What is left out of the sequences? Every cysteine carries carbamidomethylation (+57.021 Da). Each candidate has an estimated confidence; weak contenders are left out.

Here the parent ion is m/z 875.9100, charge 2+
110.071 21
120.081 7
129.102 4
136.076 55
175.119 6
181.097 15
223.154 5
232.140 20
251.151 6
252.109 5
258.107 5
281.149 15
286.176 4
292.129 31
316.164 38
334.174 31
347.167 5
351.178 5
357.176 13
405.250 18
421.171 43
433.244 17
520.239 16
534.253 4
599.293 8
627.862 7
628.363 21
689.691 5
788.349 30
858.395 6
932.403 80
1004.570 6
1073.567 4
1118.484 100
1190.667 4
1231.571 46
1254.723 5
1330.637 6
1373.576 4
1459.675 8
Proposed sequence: YQEVLWGSPAASDDGR (prob. 0.90)
Modified residues: none | Formula: C76H111N21O27 | Calculated mass: 1749.7958 Da | Precursor error: +5.5 ppm | Intensity explained: 64% | Bonds covered: 9 of 15 | Organism: Homo sapiens | Observed mass: 1749.805 Da | Stretches of unproven order: Y1-Q2, G7-S8, P9-D13
Interpreted peaks: [(136.076, "immonium Y"), (175.119, "y1"), (232.140, "y2"), (258.107, "int. QE"), (292.129, "b2"), (347.167, "y3"), (357.176, "int. QEV"), (421.171, "b3"), (520.239, "b4"), (788.349, "y8"), (932.403, "y10"), (1118.484, "y11"), (1231.571, "y12"), (1330.637, "y13"), (1459.675, "y14")]

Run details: Species sampled: Homo sapiens. Recorded for this sample: extract: depleted plasma, basic reversed-phase peptide fraction; fraction: 8. The spectra were recorded with HCD fragmentation.